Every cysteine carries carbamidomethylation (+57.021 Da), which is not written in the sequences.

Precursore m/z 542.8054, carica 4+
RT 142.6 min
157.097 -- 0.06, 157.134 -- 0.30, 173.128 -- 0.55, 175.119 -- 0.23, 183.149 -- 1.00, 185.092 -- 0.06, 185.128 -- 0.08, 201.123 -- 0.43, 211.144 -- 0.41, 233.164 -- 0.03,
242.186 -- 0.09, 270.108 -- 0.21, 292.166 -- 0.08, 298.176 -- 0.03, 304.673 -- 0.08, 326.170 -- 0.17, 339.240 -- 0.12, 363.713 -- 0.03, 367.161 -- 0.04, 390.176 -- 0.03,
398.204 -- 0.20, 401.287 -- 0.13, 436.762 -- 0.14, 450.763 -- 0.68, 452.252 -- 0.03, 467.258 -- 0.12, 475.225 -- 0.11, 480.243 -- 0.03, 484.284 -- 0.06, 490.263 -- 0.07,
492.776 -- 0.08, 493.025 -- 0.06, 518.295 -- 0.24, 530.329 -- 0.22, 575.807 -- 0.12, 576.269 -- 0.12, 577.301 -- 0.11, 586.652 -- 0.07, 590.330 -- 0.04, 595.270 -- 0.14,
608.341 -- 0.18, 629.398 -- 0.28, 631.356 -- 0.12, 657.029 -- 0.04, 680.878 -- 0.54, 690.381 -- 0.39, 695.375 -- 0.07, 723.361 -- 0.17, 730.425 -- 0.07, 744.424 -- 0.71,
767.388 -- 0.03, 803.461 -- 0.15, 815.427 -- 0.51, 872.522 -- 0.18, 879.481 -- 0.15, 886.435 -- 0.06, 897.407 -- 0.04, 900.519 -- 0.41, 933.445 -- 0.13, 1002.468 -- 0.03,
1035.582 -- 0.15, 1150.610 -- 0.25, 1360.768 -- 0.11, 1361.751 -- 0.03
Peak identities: 175.119 = y1 | 401.287 = y3 | 530.329 = y4 | 629.398 = y5 | 744.424 = y6 | 872.522 = y7 | 436.762 = y7++ | 1035.582 = y8 | 518.295 = y8++ | 1150.610 = y9 | 575.807 = y9++ | 680.878 = y11++ | 815.427 = y14++ | 879.481 = y15++ | 586.652 = y15+++ | 492.776 = y17++++ | 201.123 = b2 | 298.176 = b3 | 363.713 = y6-H2O++ | 173.128 = a2 | 157.097 = SP-CO internal | 183.149 = PI-CO internal | 185.092 = SP internal | 211.144 = PI internal | 242.186 = IK internal | 270.108 = PGD internal | 292.166 = YK internal | 326.170 = DPI internal | 339.240 = PIK internal | 367.161 = PGDP internal | 398.204 = KPGD internal | 480.243 = PGDPI internal | 595.270 = PGDPID internal | 608.341 = PIKPGD internal | 493.025 = y17++++ iso1
Best match: ISPIKPGDPIDYKDVELLR
Chance of being right: 0.99
Alternatives: none close
PTMs: none
Precursor mass error: +1.7 ppm
Intensity explained: 68%
Bond coverage: 13 of 18
Precursor neutral mass: 2167.192 Da
Residues the ladder does not order: I1-S2, P6-D8, P9-I10

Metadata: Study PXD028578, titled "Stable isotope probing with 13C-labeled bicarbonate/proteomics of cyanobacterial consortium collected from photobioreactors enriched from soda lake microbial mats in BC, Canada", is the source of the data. The sample was prepared from Phormidium sp. OSCR. Experimental condition: material: cell pellet; treatment: 13C-bicarbonate (2% 13C); setting: stirred photobioreactor, 16:8 h light:dark. Proteins were proteolysed with trypsin. Fragment spectra were generated by HCD and measured on Q Exactive.